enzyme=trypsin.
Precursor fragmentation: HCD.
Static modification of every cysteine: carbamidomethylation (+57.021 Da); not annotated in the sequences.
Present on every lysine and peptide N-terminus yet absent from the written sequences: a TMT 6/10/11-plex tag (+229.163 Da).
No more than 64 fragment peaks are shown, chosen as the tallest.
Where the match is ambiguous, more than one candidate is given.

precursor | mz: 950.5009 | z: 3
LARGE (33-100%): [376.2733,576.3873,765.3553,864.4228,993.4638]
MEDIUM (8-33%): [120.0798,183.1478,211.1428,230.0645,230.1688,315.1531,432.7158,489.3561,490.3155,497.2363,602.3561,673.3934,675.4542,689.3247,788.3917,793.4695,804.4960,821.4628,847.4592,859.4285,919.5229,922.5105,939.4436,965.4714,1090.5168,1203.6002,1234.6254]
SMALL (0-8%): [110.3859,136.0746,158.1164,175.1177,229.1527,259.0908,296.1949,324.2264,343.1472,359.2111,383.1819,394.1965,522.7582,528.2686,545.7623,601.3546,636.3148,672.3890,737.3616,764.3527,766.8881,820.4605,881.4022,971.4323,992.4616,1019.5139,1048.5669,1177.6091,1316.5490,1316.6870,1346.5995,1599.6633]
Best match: EYNEVEPIILSVGEEDEVSIK, high
Molecular formula: C121[13C]8H207N25[15N]2O44
Monoisotopic mass: 2848.4999 Da
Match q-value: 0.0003
Precursor neutral mass: 2848.481 Da
Residues whose order the peaks leave open: Y2-N3, L10-V12
Assignments:
* 993.4638 = b6
* 765.3553 = b4
* 376.2733 = y1
* 576.3873 = y3
* 864.4228 = b5
* 1203.6002 = b8
* 230.1688 = tag ion
* 183.1478 = int PI-28
* 211.1428 = int PI
* 489.3561 = y2
* 1234.6254 = y9
* 675.4542 = y4
* 919.5229 = y6
* 1090.5168 = b7
* 804.4960 = y5
* 965.4714 = a6
* 1316.6870 = b9
* 636.3148 = b3
* 359.2111 = b1
* 737.3616 = a4
* 136.0746 = imm(Y)
* 324.2264 = int PII
* 259.0908 = int EE
* 1048.5669 = y7
* 1177.6091 = y8